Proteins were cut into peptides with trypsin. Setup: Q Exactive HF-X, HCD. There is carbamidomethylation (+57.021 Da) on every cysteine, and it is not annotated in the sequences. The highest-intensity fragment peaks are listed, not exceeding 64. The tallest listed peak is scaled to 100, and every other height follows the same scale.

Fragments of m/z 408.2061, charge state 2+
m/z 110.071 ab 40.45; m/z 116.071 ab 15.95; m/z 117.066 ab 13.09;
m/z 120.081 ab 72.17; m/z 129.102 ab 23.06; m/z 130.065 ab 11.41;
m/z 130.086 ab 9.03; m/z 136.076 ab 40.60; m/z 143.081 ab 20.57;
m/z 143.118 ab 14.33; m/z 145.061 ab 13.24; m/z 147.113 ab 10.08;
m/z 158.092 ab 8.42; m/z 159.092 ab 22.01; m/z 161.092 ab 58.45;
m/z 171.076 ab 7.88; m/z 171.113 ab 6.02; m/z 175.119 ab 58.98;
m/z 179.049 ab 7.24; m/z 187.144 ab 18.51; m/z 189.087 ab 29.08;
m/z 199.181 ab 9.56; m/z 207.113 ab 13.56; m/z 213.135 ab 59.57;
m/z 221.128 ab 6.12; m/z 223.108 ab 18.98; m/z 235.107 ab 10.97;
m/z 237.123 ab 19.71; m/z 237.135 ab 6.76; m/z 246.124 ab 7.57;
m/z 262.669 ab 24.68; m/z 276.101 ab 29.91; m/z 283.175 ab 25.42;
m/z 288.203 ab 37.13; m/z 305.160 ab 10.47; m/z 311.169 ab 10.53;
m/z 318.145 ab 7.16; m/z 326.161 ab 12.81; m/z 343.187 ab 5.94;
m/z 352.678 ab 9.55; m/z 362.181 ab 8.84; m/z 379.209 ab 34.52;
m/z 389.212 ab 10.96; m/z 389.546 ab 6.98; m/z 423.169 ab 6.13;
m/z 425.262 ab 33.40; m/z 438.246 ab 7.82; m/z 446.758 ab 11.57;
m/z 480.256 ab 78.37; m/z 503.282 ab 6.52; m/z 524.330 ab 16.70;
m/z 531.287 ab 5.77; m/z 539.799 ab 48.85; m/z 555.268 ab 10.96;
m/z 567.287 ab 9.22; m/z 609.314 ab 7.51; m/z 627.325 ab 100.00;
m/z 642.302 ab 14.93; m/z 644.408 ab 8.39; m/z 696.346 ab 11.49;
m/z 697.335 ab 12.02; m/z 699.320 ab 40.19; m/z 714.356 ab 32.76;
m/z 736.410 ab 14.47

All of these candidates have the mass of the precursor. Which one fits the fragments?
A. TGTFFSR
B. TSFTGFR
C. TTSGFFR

Choice B, TSFTGFR. b and y ions matched: 2 for A, 6 for B and 2 for C.

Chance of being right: 99%
Marked peaks: 120.08 = immonium F, 158.09 = y1-NH3, 161.09 = a2, 171.08 = b2-H2O, 175.12 = y1, 189.09 = b2, 305.16 = y2-NH3, 318.15 = b3-H2O, 362.18 = y3-NH3, 379.21 = y3, 480.26 = y4, 609.31 = y5-H2O, 627.33 = y5, 696.35 = y6-H2O, 697.34 = y6-NH3, 714.36 = y6